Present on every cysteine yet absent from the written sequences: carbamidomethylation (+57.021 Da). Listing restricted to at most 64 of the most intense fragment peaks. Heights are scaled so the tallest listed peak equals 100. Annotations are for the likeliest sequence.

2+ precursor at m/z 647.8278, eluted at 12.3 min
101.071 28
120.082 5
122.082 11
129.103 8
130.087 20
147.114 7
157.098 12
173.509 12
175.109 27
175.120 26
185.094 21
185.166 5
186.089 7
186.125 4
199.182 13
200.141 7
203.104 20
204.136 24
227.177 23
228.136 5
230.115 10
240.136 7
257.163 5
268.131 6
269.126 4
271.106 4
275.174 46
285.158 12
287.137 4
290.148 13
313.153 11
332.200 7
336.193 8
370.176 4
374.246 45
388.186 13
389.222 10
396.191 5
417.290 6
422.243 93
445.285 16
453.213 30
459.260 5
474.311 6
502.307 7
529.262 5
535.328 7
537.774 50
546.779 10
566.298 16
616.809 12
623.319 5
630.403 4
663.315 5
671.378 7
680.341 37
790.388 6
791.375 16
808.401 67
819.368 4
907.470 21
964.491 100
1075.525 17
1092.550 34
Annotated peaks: y1 = 175.12, y2 = 290.15, y3 = 453.21, y4 = 566.30, y5 = 680.34, y6 = 808.40, y7 = 907.47, y8 = 964.49, y9 = 1092.55, y9 2+ = 546.78, b2 = 203.10, b4 = 388.19, y5-NH3 = 663.32, y6-H2O = 790.39, y6-NH3 = 791.38, y6-NH3 2+ = 396.19, y9-NH3 = 1075.53, y9-H2O 2+ = 537.77, b2-H2O = 185.09, b3-H2O = 313.15, b4-H2O = 370.18, a2 = 175.11, int(GV-CO) = 129.10, int(GV) = 157.10, int(QG) = 186.09, int(VQ-CO) = 200.14, int(VQ) = 228.14, int(TQ) = 230.12, int(TQG-H2O) = 269.13, int(QGV) = 285.16, int(TQG) = 287.14, immonium Q = 101.07
Peptide: TTQGVQNLYDR - confident
Calculated mass: 1293.6313 Da | Precursor error: +7.5 ppm | Protein match: Methylenetetrahydrofolate reductase 2 (MET13, P53128) | Protein positions: 28-38 | Species: Saccharomyces cerevisiae | Observed mass: 1293.641 Da | Order not fixed by the main ion series: none

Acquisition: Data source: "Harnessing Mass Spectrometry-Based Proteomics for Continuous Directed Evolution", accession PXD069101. The material is from Saccharomyces cerevisiae. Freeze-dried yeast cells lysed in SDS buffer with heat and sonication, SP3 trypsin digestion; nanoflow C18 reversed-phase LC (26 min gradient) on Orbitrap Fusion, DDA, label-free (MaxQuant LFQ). Experimental condition: method: nano C18 LC, Orbitrap Fusion DDA, label-free. Protein cleavage by trypsin. Fragmentation was carried out by HCD.